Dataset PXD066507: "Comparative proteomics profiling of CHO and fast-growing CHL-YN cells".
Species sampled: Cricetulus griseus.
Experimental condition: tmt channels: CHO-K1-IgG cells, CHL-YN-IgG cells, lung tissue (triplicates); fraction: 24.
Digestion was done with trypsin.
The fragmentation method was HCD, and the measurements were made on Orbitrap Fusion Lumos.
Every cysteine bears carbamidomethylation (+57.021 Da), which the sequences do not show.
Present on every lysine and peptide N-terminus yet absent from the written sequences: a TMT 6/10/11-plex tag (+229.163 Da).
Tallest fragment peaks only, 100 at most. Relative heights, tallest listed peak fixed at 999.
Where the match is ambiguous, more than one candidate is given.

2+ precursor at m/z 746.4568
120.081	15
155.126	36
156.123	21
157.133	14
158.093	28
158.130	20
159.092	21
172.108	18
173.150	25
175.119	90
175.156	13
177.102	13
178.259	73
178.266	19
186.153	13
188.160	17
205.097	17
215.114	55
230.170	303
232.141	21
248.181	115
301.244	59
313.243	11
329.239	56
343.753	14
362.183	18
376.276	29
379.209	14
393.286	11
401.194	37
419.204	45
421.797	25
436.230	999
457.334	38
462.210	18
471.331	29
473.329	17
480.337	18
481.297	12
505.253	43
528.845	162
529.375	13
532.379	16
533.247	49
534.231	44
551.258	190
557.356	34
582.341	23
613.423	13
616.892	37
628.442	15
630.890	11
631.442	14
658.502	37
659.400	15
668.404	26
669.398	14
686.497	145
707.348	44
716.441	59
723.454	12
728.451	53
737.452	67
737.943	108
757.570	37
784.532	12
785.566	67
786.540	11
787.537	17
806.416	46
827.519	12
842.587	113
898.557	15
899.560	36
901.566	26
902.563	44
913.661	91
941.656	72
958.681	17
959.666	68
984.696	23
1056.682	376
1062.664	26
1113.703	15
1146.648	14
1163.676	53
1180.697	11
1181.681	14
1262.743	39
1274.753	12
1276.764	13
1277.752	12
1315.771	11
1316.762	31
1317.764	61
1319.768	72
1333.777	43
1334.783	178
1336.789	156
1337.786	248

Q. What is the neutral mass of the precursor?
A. Result 1490.899 Da; calc: (m/z − 1.00728) × 2.

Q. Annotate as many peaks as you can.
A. y1 +R at 175.119 | y2 +G at 232.141 | y3 +F at 379.209 | y4 +G at 436.230 | y5 +N(+0.98) at 551.258 | y7 +GV at 707.348 | y8 +V at 806.416 | y9 +K at 1163.676 | y9++ at 582.341 | b1 +V at 329.239 | b2 +K at 686.497 | b3 +V at 785.566 | b4 +G at 842.587 | b5 +V at 941.656 | b5++ at 471.331 | b6 +N(+0.98) at 1056.682 | b6++ at 528.845 | b7 +G at 1113.703 | b7++ at 557.356 | b8++ +F at 630.890 | b9++ +G at 659.400 | y1-NH3 at 158.093 | y2-NH3 at 215.114 | y3-NH3 at 362.183 | y4-NH3 at 419.204 | y5-NH3 at 534.231 | y9-NH3 at 1146.648 | a1 at 301.244 | a2 at 658.502 | a3 at 757.570 | a5 at 913.661 | prec-H2O++ at 737.452 | prec-NH3++ at 737.943 | GF-CO internal at 177.102 | GF internal at 205.097 | KV internal at 457.334 | KVGV internal at 613.423 | immonium F at 120.081 | intact tag at 230.170

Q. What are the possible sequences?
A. {"VKVGVN(+0.98)GFGR": "99%"}

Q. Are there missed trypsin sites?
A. Yes, 1; the enzyme did not cut after K2.

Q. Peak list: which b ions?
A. b1, b2, b3, b4, b5, b6, b7, b8 and b9.

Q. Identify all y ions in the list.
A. y1, y2, y3, y4, y5, y7, y8 and y9.

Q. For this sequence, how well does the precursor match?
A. Computed m/z 746.4560, giving +1.0 ppm error.